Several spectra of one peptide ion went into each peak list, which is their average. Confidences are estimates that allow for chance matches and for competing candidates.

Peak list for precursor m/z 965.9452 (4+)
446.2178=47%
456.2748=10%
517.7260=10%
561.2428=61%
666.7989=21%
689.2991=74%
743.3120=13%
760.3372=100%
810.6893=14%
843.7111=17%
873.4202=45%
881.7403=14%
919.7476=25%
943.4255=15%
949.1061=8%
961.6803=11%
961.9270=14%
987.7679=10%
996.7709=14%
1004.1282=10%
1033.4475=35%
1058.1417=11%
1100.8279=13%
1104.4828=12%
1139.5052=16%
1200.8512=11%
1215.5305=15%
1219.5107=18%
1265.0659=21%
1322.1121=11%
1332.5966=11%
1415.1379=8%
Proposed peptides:
1. LFTSESVNEGHPDKLC[+57.0215]DQVSDAVLDAC[+57.0215]LAQDPDSK 90%
Mods: carbamidomethylation on C16 and carbamidomethylation on C27
Molecular formula: C161H254N44O62S2
Intensity explained: 86%
Order not shown by the fragments: L1-F2, T3-A22, P32-K35
Fragment assignments:
| m/z | ion |
|---|---|
| 446.2178 | y4 |
| 561.2428 | y5 |
| 666.7989 | y12++ |
| 689.2991 | y6 |
| 743.3120 | y7-NH3 |
| 760.3372 | y7 |
| 810.6893 | b22+++ |
| 843.7111 | b23+++ |
| 873.4202 | y8 |
| 919.7476 | b25+++ |
| 943.4255 | b26+++ |
| 961.6803 | precursor-NH3++++ |
| 961.9270 | precursor-NH3++++ isotope |
| 996.7709 | b27+++ |
| 1033.4475 | y9 |
| 1058.1417 | b29+++ |
| 1100.8279 | b30+++ |
| 1104.4828 | y10 |
| 1200.8512 | y33+++ |
| 1215.5305 | b22++ |
| 1219.5107 | y11 |
| 1265.0659 | b23++ |
| 1332.5966 | y12 |

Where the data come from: Species of origin: Zea mays. Fragmentation mode: CID.